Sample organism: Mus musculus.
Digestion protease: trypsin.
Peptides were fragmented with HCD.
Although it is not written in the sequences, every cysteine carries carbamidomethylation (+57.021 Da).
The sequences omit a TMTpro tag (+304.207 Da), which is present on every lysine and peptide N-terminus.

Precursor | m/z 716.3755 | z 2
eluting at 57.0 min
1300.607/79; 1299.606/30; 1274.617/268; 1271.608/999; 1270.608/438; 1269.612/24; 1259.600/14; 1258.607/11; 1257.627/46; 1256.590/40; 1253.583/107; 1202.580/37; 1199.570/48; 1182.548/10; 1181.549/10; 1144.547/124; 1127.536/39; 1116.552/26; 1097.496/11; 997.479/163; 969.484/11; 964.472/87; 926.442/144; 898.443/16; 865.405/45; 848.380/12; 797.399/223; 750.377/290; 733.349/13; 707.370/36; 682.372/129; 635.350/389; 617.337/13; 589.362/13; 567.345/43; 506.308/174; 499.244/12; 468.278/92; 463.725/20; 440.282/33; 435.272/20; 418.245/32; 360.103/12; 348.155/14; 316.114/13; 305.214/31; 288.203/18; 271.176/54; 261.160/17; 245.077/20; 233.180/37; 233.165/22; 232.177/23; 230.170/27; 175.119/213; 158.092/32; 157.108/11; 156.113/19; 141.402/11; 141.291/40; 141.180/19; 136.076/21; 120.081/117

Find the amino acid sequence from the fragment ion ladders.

From precursor m/z 716.3755 and charge 2+, the neutral mass comes to 1430.736 Da.

Take water plus a proton (19.018) as the start and read the y series from the C-terminus:
y1 175.119: +156.101 = R
y2 288.203: +113.084 = L/I
y3 435.272: +147.069 = F
y4 506.308: +71.036 = A
y5 635.350: +129.042 = E
y6 750.377: +115.027 = D
y7 865.405: +115.028 = D
y8 964.472: +99.067 = V
From the last y ion to the intact peptide (MH+): 467.27 = Y with the terminal +304.21

b ions: N-terminus first, starting mass one proton (1.007):
b1 468.278: +467.271 = Y with the terminal +304.21
b2 567.345: +99.067 = V
b3 682.372: +115.027 = D
b4 797.399: +115.027 = D
b5 926.442: +129.043 = E
b6 997.479: +71.037 = A
b7 1144.547: +147.068 = F
b8 1257.627: +113.080 = L/I
(MH+ - H2O) less the final b ion: 156.11 = R

Sequence matched: YVDDEAFIR (theoretical mass 1430.737 Da). The steps do not tell L from I, so the letters chosen there are not shown by the ladders.

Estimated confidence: 99%
Peaks accounted for: {"120.081": "Imm-F", "136.076": "Imm-Y", "157.108": "y1-H2O", "158.092": "y1-NH3", "175.119": "y1", "233.165": "internal-FI-CO", "245.077": "internal-DE", "261.160": "internal-FI", "271.176": "y2-NH3", "288.203": "y2", "305.214": "tag ion", "316.114": "internal-DEA", "348.155": "internal-EAF", "360.103": "internal-DDE", "418.245": "y3-NH3", "435.272": "y3", "440.282": "a1", "468.278": "b1", "506.308": "y4", "567.345": "b2", "617.337": "y5-H2O", "635.350": "y5", "682.372": "b3", "707.370": "precursor-H2O 2+", "733.349": "y6-NH3", "750.377": "y6", "797.399": "b4", "848.380": "y7-NH3", "865.405": "y7", "898.443": "a5", "926.442": "b5", "964.472": "y8", "969.484": "a6", "997.479": "b6", "1116.552": "a7", "1144.547": "b7", "1257.627": "b8"}